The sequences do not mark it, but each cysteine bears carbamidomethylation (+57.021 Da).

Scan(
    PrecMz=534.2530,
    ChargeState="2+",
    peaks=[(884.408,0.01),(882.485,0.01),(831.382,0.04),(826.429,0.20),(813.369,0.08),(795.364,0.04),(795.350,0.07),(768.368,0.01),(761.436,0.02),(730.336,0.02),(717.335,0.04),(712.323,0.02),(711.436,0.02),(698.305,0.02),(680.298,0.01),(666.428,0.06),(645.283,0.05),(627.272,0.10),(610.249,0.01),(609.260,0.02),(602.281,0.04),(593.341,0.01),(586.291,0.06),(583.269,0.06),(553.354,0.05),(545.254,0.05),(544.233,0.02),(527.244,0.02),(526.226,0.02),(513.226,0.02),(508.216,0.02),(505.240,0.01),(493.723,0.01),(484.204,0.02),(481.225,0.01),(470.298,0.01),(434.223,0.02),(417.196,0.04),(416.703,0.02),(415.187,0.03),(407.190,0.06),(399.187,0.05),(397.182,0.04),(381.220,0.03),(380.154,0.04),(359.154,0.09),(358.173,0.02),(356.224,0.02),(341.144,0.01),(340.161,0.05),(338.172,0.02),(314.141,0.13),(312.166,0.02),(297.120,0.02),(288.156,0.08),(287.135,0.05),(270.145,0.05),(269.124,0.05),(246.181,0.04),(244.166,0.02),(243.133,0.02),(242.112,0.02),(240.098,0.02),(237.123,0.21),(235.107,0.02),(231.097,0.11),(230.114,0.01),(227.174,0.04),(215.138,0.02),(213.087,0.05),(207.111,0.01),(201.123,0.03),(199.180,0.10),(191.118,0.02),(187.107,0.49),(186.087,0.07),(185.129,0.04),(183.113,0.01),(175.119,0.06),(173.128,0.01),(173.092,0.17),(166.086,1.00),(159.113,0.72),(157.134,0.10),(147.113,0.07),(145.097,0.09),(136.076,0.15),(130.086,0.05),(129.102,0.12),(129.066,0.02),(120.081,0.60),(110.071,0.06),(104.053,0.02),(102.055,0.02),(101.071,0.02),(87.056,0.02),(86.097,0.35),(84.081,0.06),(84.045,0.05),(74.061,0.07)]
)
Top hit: SVTEQGQTAF
P(correct): 0.99
Mods: none | Elemental formula: C45H70N12O18 | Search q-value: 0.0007 | Protein match: Methylenetetrahydrofolate reductase (NADH) 1 (MTHFR1, Q9SE60) | Protein positions: 9-18 | Observed mass: 1066.491 Da
Matched peaks: 74.061 -> immonium T, 84.045 -> immonium E-H2O, 101.071 -> immonium Q, 102.055 -> immonium E, 120.081 -> immonium F, 145.097 -> int. TA-CO, 159.113 -> a2, 166.086 -> y1, 173.092 -> int. TA, 173.128 -> int. VT-CO, 183.113 -> int. VT-H2O, 186.087 -> int. QG, 187.107 -> b2, 201.123 -> int. VT, 213.087 -> int. TE-H2O, 230.114 -> int. QT, 231.097 -> int. TE, 237.123 -> y2, 269.124 -> int. GQT-H2O, 270.145 -> b3-H2O, 287.135 -> int. GQT, 288.156 -> b3, 338.172 -> y3, 341.144 -> int. TEQ-H2O, 358.173 -> int. GQTA, 359.154 -> int. TEQ, 399.187 -> b4-H2O, 417.196 -> b4, 505.240 -> y5-H2O, 527.244 -> b5-H2O, 545.254 -> b5, 602.281 -> b6, 712.323 -> b7-H2O, 730.336 -> b7, 813.369 -> b8-H2O, 831.382 -> b8, 884.408 -> b9-H2O

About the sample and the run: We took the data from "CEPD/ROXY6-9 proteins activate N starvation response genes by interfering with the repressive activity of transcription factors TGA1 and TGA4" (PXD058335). Species of origin: Arabidopsis thaliana. Roots labeled with 150 µM biotin for 1 h; streptavidin bead enrichment of biotinylated proteins, SDS-PAGE in-gel trypsin digest, C18 StageTip cleanup; nanoLC-MS/MS on Q Exactive HF, DDA top10 HCD. Conditions of this sample: strain: Col-0; material: root; treatment: biotin 150 µM, 1 h; extract: streptavidin pull-down of biotinylated proteins. Peptides were produced with trypsin as the protease. Spectrometer: Q Exactive HF. Processing: isotope clusters collapsed and converted to charge 1; other peaks left as measured.